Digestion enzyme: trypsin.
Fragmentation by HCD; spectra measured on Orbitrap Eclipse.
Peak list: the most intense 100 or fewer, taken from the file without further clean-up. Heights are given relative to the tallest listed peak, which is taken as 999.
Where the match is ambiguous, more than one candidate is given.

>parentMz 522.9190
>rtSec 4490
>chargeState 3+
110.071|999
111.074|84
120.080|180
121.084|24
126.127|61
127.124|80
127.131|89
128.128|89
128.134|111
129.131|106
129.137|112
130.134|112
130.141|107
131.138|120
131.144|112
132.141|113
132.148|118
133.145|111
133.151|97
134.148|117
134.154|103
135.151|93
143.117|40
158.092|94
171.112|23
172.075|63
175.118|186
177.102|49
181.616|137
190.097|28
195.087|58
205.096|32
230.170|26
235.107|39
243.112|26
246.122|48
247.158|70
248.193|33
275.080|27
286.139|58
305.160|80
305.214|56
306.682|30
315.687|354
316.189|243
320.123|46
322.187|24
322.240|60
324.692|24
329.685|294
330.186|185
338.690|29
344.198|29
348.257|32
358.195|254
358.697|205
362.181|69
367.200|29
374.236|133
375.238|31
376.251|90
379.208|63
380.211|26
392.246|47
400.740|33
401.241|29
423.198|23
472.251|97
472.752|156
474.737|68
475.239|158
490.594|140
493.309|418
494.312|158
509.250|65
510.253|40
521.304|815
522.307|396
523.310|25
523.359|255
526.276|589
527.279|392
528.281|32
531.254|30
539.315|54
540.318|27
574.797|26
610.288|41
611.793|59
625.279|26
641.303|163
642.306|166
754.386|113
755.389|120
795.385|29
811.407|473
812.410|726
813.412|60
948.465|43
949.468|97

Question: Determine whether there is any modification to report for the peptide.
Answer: Yes. Reportable: a TMTpro tag on the N-terminus and phosphorylation on S1.

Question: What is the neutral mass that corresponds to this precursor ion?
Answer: 1565.735 Da; that is (m/z − 1.00728) times 3.

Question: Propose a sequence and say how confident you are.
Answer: [+304.2071]-S[+79.9663]FHGLDFGFR
P(correct): 0.99
Next best: none

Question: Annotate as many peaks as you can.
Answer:
immonium H	110.07
immonium H 13C	111.07
immonium F	120.08
immonium F 13C	121.08
reporter	126.13
reporter	127.12
reporter	127.13
reporter	128.13
reporter	128.13
reporter	129.13
reporter	129.14
reporter	130.13
reporter	130.14
reporter	131.14
reporter	131.14
reporter	132.14
reporter	132.15
reporter	133.15
reporter	133.15
reporter	134.15
reporter	134.15
reporter	135.15
int. GL-CO	143.12
y1-NH3	158.09
int. GL	171.11
y1	175.12
int. FG-CO	177.10
int. HG	195.09
int. FG	205.10
int. GLD	286.14
y2-NH3	305.16
intact tag	305.21
int. DFG	320.12
y2	322.19
b3-H3PO4++	329.69
b3-H3PO4++ 13C	330.19
b4-H3PO4++	358.20
b4-H3PO4++ 13C	358.70
y3-NH3	362.18
y3	379.21
y3 13C	380.21
int. HGLD	423.20
b6-H3PO4++	472.25
y8++	474.74
y4-NH3	509.25
y4-NH3 13C	510.25
b2-H3PO4	521.30
b2-H3PO4 13C	522.31
b2-H3PO4 13C2	523.31
y4	526.28
y4 13C	527.28
y4 13C2	528.28
y5	641.30
y6	754.39
y7	811.41
y8	948.47

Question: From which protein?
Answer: Centrosomal protein of 164 kDa (CEP164, Q9UPV0), residues 407 to 416.